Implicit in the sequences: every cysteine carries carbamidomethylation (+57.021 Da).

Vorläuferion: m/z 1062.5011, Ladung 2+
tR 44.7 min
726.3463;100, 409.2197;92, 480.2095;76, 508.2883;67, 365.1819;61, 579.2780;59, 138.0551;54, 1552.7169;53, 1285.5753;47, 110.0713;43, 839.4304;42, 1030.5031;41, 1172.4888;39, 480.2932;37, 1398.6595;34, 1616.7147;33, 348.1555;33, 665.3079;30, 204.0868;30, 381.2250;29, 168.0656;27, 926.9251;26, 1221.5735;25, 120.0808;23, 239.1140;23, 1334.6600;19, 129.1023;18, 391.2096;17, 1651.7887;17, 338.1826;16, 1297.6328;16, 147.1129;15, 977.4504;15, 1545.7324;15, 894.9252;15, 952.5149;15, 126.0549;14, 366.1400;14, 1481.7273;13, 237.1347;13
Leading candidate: AVTHVGM(ox)DESEIIFVDW(diox)K [0.90]
Modified residues: oxidation on M7 and dioxidation on W17; Explained intensity: 87%; Precursor neutral mass: 2122.988 Da
Explained peaks: 726.35 is y5; 409.22 is b4; 480.21 is y3; 508.29 is b5; 365.18 is y2; 579.28 is y4; 1552.72 is y13-CH4SO; 1285.58 is b12; 110.07 is imm. H; 839.43 is y6; 1030.50 is parent-CH4SO++; 1172.49 is b11; 480.29 is a5; 1398.66 is b13; 1616.71 is y13; 348.16 is y2-NH3; 381.23 is a4; 926.93 is y15++; 1221.57 is b12-CH4SO; 120.08 is imm. F; 239.11 is internal TH; 1334.66 is b13-CH4SO; 129.10 is y1-H2O; 391.21 is b4-H2O; 1651.79 is y14-CH4SO; 338.18 is internal VTH; 1297.63 is y10; 147.11 is y1; 977.45 is y16++; 1545.73 is b14; 894.93 is y15-CH4SO++; 952.51 is y7; 1481.73 is b14-CH4SO; 237.13 is internal HV

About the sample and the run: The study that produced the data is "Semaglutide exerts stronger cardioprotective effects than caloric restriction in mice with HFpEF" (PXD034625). Biological source: Mus musculus. Sample conditions: material: blood plasma. Protease used: trypsin. The fragmentation method was HCD.